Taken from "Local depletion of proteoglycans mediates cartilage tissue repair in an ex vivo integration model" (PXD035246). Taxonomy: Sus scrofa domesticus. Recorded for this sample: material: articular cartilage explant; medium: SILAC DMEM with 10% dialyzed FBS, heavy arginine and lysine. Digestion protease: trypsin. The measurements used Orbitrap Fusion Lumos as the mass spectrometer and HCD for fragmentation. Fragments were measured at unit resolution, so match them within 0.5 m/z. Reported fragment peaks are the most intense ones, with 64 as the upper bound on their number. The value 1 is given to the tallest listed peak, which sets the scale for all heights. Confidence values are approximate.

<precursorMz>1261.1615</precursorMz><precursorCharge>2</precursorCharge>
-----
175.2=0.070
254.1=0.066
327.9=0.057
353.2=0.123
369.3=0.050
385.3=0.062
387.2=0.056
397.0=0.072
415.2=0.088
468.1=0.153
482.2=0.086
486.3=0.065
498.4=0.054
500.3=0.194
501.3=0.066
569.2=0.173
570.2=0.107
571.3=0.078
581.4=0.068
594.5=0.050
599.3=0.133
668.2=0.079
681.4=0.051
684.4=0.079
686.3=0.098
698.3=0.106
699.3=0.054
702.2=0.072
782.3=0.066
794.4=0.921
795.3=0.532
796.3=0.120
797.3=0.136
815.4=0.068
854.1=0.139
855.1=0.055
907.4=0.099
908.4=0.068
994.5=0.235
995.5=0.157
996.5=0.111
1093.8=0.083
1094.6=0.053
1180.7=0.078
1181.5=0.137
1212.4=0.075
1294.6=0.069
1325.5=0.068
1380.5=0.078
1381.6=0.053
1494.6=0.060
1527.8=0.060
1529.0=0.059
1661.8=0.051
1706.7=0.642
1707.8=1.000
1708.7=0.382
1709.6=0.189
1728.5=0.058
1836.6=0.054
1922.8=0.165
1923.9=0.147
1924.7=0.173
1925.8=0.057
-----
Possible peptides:
#1 AISVEVSEPDNSLSVSIPQPSPLR, 99%
PTMs: none
Molecular formula: C109H181N29O39
Calculated mass: 2520.3071 Da
Mass error: +0.5 ppm
Cleavages seen: 12 of 23
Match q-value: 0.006
Measured neutral mass: 2520.308 Da
Specificity: one end was not made by the enzyme
Order not shown by the fragments: A1-E5, P9-D10, N11-L13, S14-V15, P18-Q19, P20-S21, P22-L23
Explained peaks:
175.2,y(1)
254.1,b(3)-H2O
353.2,b(4)-H2O
385.3,y(3)
482.2,b(5)-H2O
500.3,b(5)
501.3,b(5) isotope
569.2,y(5)
599.3,b(6)
668.2,b(7)-H2O
686.3,b(7)
794.4,y(7)
795.3,y(7) isotope
797.3,b(8)-H2O
815.4,b(8)
854.1,y(16)++
907.4,y(8)
908.4,y(8) isotope
994.5,y(9)
995.5,y(9) isotope
1180.7,y(11)
1494.6,y(14)
1527.8,b(15)
1706.7,y(16)
1922.8,y(18)
1923.9,y(18) isotope